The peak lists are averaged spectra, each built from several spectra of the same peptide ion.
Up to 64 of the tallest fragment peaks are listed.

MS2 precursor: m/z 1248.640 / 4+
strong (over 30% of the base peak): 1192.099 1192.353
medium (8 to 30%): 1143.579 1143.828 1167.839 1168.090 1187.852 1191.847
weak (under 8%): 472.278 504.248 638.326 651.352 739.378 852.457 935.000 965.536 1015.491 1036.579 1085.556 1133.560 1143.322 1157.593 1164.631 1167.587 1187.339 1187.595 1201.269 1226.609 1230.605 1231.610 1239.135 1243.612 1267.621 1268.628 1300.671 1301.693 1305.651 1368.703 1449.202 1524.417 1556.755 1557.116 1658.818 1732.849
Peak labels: {"638.326": "y6", "739.378": "y7 +T", "852.457": "y8 +L", "965.536": "y9 +L", "1036.579": "y10 +A", "1164.631": "y11 +Q", "1301.693": "y12 +H", "651.352": "y12 2+", "935.000": "y17 2+", "1085.556": "y20 2+ +PGF", "1157.593": "y22 2+ +SG", "1368.703": "y26 2+", "1268.628": "y36 3+", "1524.417": "y43 3+", "1556.755": "y44 3+ +P", "1167.839": "y44 4+", "1192.099": "y45 4+ +P", "1732.849": "b33 2+", "1239.135": "b23-NH3 2+", "504.248": "internal-PPPPD", "1168.090": "y44 4+ M+1", "1192.353": "y45 4+ M+1"}
Candidate peptides:
#1 ILPPPPDVN[Deamidated]IMPFEQASGHTIHTIASGPGFPEDLIHQALLTAAYSAR, probability 90%
Monoisotopic mass: 4990.5328 Da; Matched intensity: 65%; Protein match: Cardiolipin synthase A (clsA, P0A6H8); Location: 288-334; Residues the ladder does not order: P5-M11, P12-I21, H22-A25, S26-G27, P28-F30, P31-D33, A42-R47

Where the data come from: In terms of species, the sample is from Escherichia coli. The fragmentation method was HCD.